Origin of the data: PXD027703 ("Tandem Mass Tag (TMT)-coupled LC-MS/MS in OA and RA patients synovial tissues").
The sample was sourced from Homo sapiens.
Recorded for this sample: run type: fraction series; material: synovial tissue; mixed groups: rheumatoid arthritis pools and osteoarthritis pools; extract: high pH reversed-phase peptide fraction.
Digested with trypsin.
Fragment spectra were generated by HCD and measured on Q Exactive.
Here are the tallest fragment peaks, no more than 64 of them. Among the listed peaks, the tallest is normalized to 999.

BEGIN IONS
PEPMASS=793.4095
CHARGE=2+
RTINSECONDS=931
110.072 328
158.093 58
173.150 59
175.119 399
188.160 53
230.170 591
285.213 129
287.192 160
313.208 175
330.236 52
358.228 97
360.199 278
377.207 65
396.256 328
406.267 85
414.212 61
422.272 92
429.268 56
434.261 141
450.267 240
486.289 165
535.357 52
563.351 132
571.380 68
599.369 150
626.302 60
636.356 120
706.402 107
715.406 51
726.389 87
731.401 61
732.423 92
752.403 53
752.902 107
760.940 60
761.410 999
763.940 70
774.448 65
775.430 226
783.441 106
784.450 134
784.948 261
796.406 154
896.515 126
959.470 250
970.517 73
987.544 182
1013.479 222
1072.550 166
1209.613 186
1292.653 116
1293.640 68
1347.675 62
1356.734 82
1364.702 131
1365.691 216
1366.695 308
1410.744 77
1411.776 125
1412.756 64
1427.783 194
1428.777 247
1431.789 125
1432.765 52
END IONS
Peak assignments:
* 175.119 = y_1 +R
* 360.199 = y_3 +GQ
* 626.302 = y_5 +HE
* 796.406 = y_7 +GL
* 959.470 = y_8 +Y
* 1072.550 = y_9 +L
* 1209.613 = y_10 +H
* 377.207 = b_1 +[TMT6plex]-M[Oxidation]
* 158.093 = y_1-NH3
* 450.267 = b_2-CH4SO
* 563.351 = b_3-CH4SO
* 896.515 = b_6-CH4SO
* 761.410 = parent-CH4SO^2
* 110.072 = imm. H
* 230.170 = intact tag
Candidate: [TMT6plex]-M[Oxidation]HLYGLHEGQR
Confidence in the match: very strong, 99%
Modified residues: a TMT 6/10/11-plex tag on the N-terminus and oxidation on M1 | Chemical formula: C66[13C]4H109N20[15N]O19S | Theoretical neutral mass: 1584.8034 Da | Mass error: +0.7 ppm | Backbone bonds with an ion: 7 of 10 | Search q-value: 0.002 | Protein's organism: Homo sapiens